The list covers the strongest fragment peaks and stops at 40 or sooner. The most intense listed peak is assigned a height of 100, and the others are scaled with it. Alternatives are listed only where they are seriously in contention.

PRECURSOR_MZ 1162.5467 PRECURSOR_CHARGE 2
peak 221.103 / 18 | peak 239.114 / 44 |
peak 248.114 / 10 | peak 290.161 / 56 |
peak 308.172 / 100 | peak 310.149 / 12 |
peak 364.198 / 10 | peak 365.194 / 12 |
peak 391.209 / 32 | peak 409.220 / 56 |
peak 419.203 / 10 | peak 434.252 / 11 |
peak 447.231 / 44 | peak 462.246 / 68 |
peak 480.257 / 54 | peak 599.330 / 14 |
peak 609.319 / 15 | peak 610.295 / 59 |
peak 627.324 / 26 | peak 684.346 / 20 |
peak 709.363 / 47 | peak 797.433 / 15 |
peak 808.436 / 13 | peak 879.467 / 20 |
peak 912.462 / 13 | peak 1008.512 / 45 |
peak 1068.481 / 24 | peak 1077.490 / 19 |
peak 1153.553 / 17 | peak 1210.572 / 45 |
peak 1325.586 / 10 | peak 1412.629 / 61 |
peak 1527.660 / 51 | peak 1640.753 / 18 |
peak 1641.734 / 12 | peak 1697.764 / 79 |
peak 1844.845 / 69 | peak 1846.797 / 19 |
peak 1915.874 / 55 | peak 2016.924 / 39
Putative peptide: AVHTAFGLDSDSDEAVVYGGTGR, 99%
PTMs: none; Molecular formula: C99H150N28O37; Theoretical neutral mass: 2323.0717 Da; Precursor error: +3.1 ppm; Bond coverage: 16 of 22; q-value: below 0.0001; Neutral mass: 2323.079 Da
Marked peaks: 221.103 [int(HT-H2O)], 239.114 [int(HT)], 290.161 [b3-H2O], 308.172 [b3], 310.149 [int(HTA)], 391.209 [b4-H2O], 409.220 [b4], 447.231 [y5], 462.246 [b5-H2O], 480.257 [b5], 599.330 [a6], 609.319 [b6-H2O], 610.295 [y6], 627.324 [b6], 684.346 [b7], 709.363 [y7], 797.433 [b8], 808.436 [y8], 879.467 [y9], 912.462 [b9], 1008.512 [y10], 1068.481 [y21-H2O++], 1077.490 [y21++], 1210.572 [y12], 1325.586 [y13], 1412.629 [y14], 1527.660 [y15], 1640.753 [y16], 1697.764 [y17], 1844.845 [y18], 1915.874 [y19], 2016.924 [y20]

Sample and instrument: Sample organism: Streptomyces peucetius subsp. caesius. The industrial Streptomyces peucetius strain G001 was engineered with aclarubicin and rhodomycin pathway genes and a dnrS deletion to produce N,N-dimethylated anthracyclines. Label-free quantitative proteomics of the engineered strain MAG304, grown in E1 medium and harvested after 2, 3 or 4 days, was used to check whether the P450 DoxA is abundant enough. The protease used was trypsin. The spectra come from Q Exactive HF, and fragmentation was by HCD.